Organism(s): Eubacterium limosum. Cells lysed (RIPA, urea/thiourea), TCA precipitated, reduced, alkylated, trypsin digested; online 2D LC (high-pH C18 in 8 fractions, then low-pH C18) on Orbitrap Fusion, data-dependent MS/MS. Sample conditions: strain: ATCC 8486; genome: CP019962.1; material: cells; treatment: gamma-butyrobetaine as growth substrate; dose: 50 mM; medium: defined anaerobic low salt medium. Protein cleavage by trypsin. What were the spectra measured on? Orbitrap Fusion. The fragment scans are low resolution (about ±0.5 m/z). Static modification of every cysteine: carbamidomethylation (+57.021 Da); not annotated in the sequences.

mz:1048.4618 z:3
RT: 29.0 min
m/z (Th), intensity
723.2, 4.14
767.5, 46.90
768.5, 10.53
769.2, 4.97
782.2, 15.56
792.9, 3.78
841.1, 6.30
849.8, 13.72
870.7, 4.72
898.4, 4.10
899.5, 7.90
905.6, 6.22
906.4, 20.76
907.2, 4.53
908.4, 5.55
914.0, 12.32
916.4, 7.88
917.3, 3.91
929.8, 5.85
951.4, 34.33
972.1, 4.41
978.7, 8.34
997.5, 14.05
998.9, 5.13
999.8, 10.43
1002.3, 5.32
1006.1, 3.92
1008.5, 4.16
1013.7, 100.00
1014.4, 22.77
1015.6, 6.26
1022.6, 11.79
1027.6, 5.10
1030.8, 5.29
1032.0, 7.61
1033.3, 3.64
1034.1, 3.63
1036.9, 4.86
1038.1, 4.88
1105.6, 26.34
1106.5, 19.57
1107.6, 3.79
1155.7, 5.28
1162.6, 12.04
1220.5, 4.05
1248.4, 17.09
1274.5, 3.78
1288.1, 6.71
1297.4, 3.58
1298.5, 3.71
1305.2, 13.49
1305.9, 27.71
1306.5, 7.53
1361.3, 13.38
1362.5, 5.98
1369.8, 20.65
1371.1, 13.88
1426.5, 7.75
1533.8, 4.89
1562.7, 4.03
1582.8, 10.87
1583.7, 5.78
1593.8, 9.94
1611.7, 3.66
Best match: EYLEN(deam)GNIVNSVNYPNCSM(ox)GVCNSVHR
P(correct): 0.60
Other possibilities: EYLENGN(deam)IVNSVNYPNCSM(ox)GVCNSVHR (0.20)
Observed mass: 3142.364 Da
Fragment ions (top candidate):
767.5: y13^2+
916.4: b8-H2O
917.3: b8-H2O isotope
951.4: y25^3+
998.9: y17^2+
1105.6: y19^2+
1162.6: y10
1305.2: y23^2+
1369.8: y24^2+